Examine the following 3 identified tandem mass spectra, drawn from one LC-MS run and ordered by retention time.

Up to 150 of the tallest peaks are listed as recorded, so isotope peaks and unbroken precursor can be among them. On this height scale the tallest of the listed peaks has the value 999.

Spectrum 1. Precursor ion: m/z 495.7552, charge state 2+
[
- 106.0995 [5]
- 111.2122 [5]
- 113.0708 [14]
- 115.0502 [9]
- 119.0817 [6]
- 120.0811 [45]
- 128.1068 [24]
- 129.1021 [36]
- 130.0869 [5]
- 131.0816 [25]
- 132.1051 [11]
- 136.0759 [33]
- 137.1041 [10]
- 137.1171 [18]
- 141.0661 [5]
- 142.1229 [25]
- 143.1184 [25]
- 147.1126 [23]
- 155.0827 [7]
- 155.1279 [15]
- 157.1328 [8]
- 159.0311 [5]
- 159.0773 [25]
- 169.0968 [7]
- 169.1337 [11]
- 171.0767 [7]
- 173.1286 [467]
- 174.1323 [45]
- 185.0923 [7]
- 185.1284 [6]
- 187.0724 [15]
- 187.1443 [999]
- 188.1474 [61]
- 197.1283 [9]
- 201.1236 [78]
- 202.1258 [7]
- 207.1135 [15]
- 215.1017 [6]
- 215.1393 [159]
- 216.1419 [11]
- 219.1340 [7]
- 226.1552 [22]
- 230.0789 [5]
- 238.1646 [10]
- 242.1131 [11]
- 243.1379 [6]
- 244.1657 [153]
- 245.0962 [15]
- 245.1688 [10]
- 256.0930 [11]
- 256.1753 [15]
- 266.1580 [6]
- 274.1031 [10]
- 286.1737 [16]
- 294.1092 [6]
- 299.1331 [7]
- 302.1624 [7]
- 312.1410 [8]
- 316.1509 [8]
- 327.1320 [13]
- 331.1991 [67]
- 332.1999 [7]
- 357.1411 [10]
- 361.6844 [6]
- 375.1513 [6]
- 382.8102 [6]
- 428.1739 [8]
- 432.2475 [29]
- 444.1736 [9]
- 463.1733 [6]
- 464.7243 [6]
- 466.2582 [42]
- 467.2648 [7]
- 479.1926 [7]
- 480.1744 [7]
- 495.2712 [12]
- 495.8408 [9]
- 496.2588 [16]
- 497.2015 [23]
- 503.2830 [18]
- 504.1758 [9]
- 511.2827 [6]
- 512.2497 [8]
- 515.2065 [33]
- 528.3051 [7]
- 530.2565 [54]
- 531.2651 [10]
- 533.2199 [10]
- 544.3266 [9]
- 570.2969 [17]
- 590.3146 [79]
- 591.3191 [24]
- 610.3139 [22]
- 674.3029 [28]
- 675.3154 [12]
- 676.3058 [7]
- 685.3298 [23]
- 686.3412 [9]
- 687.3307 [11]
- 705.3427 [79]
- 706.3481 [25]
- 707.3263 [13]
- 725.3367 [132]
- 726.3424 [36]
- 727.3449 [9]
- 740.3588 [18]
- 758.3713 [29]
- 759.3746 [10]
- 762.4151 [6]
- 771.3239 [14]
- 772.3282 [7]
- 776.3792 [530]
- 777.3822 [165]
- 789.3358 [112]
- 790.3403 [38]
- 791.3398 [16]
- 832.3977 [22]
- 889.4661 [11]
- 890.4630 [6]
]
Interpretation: TIADSATSPK 90%
Explained peaks:
129.1021: y1-H2O
130.0869: y1-NH3
131.0816: int. SA-CO
141.0661: int. SA-H2O
147.1126: y1
157.1328: int. IA-CO
159.0773: int. SA
185.0923: int. SP
185.1284: int. IA
187.0724: int. AD
187.1443: a2
188.1474: a2 M+1
197.1283: b2-H2O
215.1393: b2
216.1419: b2 M+1
226.1552: y2-H2O
243.1379: y5-H2O++
244.1657: y2
245.1688: y2 M+1
256.0930: int. ADS-H2O
274.1031: int. ADS
286.1737: b3
331.1991: y3
332.1999: y3 M+1
375.1513: int. DSAT
432.2475: y4
503.2830: y5
590.3146: y6
591.3191: y6 M+1
687.3307: y7-H2O
705.3427: y7
706.3481: y7 M+1
758.3713: y8-H2O
759.3746: y8-H2O M+1
776.3792: y8
777.3822: y8 M+1
889.4661: y9
890.4630: y9 M+1

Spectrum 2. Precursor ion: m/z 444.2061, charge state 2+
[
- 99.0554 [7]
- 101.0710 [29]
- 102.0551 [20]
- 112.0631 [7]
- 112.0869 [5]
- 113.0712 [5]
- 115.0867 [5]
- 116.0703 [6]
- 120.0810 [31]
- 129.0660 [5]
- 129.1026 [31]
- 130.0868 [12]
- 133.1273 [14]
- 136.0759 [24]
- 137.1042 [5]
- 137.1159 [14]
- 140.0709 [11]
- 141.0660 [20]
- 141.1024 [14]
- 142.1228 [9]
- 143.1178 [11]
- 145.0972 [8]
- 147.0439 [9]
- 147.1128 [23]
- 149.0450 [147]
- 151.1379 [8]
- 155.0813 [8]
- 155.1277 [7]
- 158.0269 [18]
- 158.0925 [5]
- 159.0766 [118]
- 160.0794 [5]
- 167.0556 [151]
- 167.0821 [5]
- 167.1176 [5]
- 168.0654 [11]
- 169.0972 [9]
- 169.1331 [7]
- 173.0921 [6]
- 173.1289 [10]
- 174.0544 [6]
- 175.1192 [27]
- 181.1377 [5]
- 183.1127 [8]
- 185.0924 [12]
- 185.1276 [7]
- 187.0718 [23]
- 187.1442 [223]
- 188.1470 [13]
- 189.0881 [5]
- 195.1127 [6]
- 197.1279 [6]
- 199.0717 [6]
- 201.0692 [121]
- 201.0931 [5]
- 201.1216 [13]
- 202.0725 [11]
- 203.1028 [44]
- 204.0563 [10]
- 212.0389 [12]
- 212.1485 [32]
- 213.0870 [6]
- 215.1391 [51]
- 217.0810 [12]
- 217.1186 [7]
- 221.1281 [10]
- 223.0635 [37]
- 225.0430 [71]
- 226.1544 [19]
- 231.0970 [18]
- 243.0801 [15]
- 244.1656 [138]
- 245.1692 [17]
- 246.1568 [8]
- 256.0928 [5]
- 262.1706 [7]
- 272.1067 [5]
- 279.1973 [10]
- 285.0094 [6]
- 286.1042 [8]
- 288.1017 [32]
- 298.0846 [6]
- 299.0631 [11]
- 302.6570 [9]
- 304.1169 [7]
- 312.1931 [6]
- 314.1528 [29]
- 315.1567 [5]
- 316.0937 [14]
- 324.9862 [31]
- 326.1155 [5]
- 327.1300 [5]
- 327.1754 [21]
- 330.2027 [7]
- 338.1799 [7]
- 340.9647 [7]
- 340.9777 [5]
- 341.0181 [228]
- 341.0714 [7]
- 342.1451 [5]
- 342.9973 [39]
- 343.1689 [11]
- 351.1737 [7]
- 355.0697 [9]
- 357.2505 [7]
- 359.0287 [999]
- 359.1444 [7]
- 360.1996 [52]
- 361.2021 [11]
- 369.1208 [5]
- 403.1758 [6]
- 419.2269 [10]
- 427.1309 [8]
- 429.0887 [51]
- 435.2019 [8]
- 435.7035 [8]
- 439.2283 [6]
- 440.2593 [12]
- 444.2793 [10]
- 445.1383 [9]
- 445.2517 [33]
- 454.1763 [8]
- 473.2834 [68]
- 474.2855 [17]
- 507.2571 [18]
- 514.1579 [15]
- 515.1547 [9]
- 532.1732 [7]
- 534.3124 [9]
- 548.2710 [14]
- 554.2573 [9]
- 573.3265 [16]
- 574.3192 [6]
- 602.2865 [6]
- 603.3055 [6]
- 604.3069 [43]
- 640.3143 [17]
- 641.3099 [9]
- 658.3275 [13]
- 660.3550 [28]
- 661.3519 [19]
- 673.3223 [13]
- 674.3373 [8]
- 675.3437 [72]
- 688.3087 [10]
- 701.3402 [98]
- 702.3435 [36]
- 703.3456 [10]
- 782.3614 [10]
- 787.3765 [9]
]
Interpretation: DAC[+125.0477]LNAR 90%
Explained peaks:
112.0869: imm. R-NH3
158.0925: y1-NH3
159.0766: a2
160.0794: a2 M+1
175.1192: y1
187.0718: b2
246.1568: y2
343.1689: y3-NH3
351.1737: y5++
360.1996: y3
361.2021: y3 M+1
435.2019: parent-H2O++
435.7035: parent-H2O++ M+1
473.2834: y4
474.2855: y4 M+1
701.3402: y5
702.3435: y5 M+1
703.3456: y5 M+2

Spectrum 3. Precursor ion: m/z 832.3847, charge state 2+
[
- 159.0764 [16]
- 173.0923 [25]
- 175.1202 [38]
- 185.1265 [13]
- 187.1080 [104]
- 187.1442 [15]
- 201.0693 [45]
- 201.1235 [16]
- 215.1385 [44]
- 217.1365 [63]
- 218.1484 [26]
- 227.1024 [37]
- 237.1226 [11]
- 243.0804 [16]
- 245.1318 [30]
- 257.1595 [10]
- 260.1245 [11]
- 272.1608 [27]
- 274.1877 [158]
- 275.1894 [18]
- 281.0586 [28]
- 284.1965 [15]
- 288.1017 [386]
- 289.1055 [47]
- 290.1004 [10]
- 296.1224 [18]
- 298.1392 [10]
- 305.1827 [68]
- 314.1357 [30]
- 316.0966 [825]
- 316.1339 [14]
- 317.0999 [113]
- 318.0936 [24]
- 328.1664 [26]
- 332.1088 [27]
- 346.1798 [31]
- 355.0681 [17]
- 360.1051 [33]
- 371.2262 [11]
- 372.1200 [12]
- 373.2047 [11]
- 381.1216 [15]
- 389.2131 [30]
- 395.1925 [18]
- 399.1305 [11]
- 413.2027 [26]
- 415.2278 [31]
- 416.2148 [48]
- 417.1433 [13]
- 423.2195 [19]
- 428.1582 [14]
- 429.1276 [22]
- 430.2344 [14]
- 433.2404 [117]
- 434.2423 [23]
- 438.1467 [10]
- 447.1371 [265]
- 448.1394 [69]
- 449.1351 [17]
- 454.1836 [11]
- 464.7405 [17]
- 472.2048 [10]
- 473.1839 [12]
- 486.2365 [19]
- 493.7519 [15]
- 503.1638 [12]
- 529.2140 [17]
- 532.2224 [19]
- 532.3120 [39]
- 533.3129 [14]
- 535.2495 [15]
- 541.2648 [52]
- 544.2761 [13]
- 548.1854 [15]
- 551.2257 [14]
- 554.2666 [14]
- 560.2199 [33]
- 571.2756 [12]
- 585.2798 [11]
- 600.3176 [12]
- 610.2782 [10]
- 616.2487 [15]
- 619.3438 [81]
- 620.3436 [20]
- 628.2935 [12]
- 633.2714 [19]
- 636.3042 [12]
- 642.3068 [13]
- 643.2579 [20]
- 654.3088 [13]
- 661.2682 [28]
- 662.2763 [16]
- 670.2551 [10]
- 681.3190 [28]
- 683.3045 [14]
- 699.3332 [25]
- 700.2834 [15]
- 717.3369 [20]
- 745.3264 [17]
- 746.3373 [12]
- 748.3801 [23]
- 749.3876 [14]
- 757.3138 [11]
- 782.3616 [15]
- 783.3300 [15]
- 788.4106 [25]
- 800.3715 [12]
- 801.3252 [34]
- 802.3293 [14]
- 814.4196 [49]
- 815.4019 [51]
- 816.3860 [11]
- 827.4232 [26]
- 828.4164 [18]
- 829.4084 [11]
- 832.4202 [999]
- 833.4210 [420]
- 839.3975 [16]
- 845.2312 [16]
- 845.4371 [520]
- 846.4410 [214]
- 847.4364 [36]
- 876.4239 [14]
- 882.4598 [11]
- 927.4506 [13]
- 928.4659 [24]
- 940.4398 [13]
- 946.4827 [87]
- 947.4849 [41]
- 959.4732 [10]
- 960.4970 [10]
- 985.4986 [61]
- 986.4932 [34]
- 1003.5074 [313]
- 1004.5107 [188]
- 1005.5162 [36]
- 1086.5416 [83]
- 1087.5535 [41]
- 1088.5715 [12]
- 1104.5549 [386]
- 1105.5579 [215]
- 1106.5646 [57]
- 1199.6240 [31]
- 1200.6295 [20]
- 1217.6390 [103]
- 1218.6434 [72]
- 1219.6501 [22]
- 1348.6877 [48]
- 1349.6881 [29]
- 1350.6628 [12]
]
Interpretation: SC[+125.0477]MLTGTPESVQSAK 90%
Explained peaks:
159.0764: int. TG
187.1080: int. SV
187.1442: int. LT-CO
201.1235: y2-NH3
215.1385: int. LT
217.1365: int. ML-CO
218.1484: y2
227.1024: int. PE
245.1318: int. ML
260.1245: int. TGT
272.1608: int. LTG
288.1017: a2
289.1055: a2 M+1
296.1224: int. PES-H2O
305.1827: y3
314.1357: int. PES
316.0966: b2
317.0999: b2 M+1
328.1664: int. MLT-H2O
332.1088: int. C[+125.0477]M-CO
346.1798: int. MLT
360.1051: int. C[+125.0477]M
413.2027: int. PESV
415.2278: y4-H2O
416.2148: y4-NH3
423.2195: y8++
429.1276: b3-H2O
433.2404: y4
434.2423: y4 M+1
447.1371: b3
448.1394: b3 M+1
464.7405: y9-H2O++
532.2224: a4
532.3120: y5
533.3129: y5 M+1
541.2648: int. PESVQ
560.2199: b4
600.3176: y12-H2O++
619.3438: y6
620.3436: y6 M+1
628.2935: int. PESVQS
633.2714: a5
643.2579: b5-H2O
661.2682: b5
662.2763: b5 M+1
700.2834: b6-H2O
748.3801: y7
749.3876: y7 M+1
801.3252: b7-H2O
802.3293: b7-H2O M+1
827.4232: y8-H2O
828.4164: y8-NH3
845.4371: y8
846.4410: y8 M+1
928.4659: y9-H2O
946.4827: y9
947.4849: y9 M+1
985.4986: y10-H2O
986.4932: y10-H2O M+1
1003.5074: y10
1004.5107: y10 M+1
1005.5162: y10 M+2
1086.5416: y11-H2O
1087.5535: y11-H2O M+1
1104.5549: y11
1105.5579: y11 M+1
1106.5646: y11 M+2
1199.6240: y12-H2O
1200.6295: y12-H2O M+1
1217.6390: y12
1218.6434: y12 M+1
1219.6501: y12 M+2
1348.6877: y13
1349.6881: y13 M+1

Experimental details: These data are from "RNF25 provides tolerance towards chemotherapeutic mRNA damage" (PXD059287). Sampled organism(s): Homo sapiens. Sample conditions: strain: HAP1; material: cells; dose: 5 µM; time: 4 hours; extract: diGly (ubiquitin remnant) peptide enrichment. Proteolysis: trypsin. Instrument and fragmentation method: Q Exactive Plus, HCD.